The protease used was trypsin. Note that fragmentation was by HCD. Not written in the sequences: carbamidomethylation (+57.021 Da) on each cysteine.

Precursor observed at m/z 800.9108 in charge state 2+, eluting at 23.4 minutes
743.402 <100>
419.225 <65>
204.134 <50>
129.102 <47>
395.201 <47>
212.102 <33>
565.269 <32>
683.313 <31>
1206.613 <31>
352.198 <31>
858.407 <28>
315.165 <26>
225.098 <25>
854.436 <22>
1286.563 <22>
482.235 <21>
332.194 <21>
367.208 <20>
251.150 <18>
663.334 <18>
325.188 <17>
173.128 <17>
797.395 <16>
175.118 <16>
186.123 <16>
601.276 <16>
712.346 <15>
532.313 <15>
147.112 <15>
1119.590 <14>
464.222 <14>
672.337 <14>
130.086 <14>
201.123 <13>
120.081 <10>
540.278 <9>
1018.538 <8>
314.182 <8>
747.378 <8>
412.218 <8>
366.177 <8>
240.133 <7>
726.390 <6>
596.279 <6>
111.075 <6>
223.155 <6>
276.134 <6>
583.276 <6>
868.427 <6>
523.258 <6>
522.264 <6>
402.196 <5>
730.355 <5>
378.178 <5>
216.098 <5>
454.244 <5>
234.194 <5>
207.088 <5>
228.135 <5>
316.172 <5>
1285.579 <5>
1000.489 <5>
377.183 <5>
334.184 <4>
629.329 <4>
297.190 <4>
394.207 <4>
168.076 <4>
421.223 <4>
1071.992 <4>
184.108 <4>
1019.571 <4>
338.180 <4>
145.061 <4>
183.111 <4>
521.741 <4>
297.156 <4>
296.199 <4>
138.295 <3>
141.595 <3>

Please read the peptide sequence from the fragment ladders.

The precursor's neutral mass is 1599.807 Da, given m/z 800.9108 and charge 2+.

We read the y series from the C-terminus, starting from water plus a proton (19.018):
y1 147.112: +128.094 = K
y2 204.134: +57.022 = G
y3 332.194: +128.060 = Q
y4 419.225: +87.031 = S
y5 532.313: +113.088 = L/I
y7 743.402: +211.089 = a gap that may be N + P (this step gives no order)
y9 1018.538: +275.136 = a gap that may be F + Q, or K + M(+15.99) (this step gives no order)
y10 1119.590: +101.052 = T
y11 1206.613: +87.023 = S
Last y -> MH+ (whole peptide): 394.20 = an open gap

b series, N-terminal end first, starting from the mass of a proton (1.007):
b ion 145.061: +144.054 = a gap that may be G + S (this step gives no order)
b ion 395.201: +250.140 = a gap that may be H + L/I (this step gives no order)
b ion 482.235: +87.034 = S
b ion 583.276: +101.041 = T
b ion 730.355: +147.079 = F
b ion 858.407: +128.052 = Q

Reading, N- to C-terminus: [gap 144.054][gap 250.140]STFQ[gap 211.089]LSQGK (unresolved stretches are given as masses). Any L could be I.

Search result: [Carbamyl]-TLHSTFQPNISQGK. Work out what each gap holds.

144.054: [Carbamyl]-T, 144.053 by calculation
250.140: LH, 250.143 by calculation
211.089: PN, 211.096 by calculation
The whole peptide comes to 1599.801 Da, against 1599.807 measured.

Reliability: 0.99
Ion assignments: 120.081 [imm F] | 129.102 [y1-H2O] | 130.086 [y1-NH3] | 145.061 [b1] | 147.112 [y1] | 173.128 [internal IS-CO] | 183.111 [internal IS-H2O] | 184.108 [internal PN-CO] | 186.123 [y2-H2O] | 201.123 [internal IS] | 204.134 [y2] | 207.088 [internal HS-H2O] | 212.102 [internal PN] | 216.098 [internal SQ] | 223.155 [internal LH-CO] | 225.098 [internal HS] | 228.135 [internal NI] | 240.133 [b2-H2O] | 251.150 [internal LH] | 276.134 [internal FQ] | 314.182 [y3-H2O] | 315.165 [y3-NH3] | 325.188 [internal PNI] | 332.194 [y3] | 338.180 [internal LHS] | 367.208 [a3] | 377.183 [internal TFQ] | 395.201 [b3] | 402.196 [y4-NH3] | 412.218 [internal PNIS] | 419.225 [y4] | 464.222 [b4-H2O] | 482.235 [b4] | 532.313 [y5] | 540.278 [internal PNISQ] | 565.269 [b5-H2O] | 583.276 [b5] | 629.329 [y6-NH3] | 663.334 [y12-H2O^2] | 672.337 [y12^2] | 712.346 [b6-H2O] | 726.390 [y7-NH3] | 730.355 [b6] | 743.402 [y7] | 854.436 [y8-NH3] | 858.407 [b7] | 1018.538 [y9] | 1119.590 [y10] | 1206.613 [y11]